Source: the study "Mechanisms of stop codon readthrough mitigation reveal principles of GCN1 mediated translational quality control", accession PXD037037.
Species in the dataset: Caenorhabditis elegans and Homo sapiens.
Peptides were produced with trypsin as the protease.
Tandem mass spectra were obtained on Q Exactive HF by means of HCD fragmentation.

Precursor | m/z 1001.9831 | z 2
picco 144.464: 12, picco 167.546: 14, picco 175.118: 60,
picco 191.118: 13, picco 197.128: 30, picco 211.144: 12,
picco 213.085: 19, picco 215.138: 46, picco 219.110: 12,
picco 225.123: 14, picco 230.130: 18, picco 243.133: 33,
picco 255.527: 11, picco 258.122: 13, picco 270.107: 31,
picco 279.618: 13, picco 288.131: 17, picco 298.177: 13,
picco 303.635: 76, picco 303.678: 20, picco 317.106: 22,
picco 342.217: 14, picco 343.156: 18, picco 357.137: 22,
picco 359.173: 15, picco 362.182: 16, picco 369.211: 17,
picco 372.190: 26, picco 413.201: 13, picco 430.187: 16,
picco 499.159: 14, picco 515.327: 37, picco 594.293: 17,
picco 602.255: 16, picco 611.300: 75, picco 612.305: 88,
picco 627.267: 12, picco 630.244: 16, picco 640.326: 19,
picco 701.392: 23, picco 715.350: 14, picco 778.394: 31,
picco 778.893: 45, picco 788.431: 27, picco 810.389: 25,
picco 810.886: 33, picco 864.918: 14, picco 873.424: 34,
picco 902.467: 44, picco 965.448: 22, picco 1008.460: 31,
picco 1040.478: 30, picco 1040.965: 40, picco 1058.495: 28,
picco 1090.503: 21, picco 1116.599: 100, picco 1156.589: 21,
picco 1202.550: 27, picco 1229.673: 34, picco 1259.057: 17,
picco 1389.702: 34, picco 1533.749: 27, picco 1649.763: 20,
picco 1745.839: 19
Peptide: WAPDGSC(+57.02)ILTNSADNILR (99%)
PTMs: carbamidomethylation on C7
Monoisotopic mass: 2001.9578 Da
Precursor error: -3.1 ppm
Backbone bonds with an ion: 10 of 17
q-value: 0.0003
Source protein: Telomerase Cajal body protein 1 (WRAP53, Q9BUR4)
Species: Homo sapiens
Precursor neutral mass: 2001.952 Da
Explained peaks: y1 (175.118); y4 (515.327); y6 (701.392); y7 (788.431); y8 (902.467); y10 (1116.599); y11 (1229.673); y12 (1389.702); y14 (1533.749); y16 (1745.839); y16++ (873.424); b2 (258.122); y16-NH3++ (864.918); a2 (230.130); internal PDG (270.107); internal PDGS (357.137)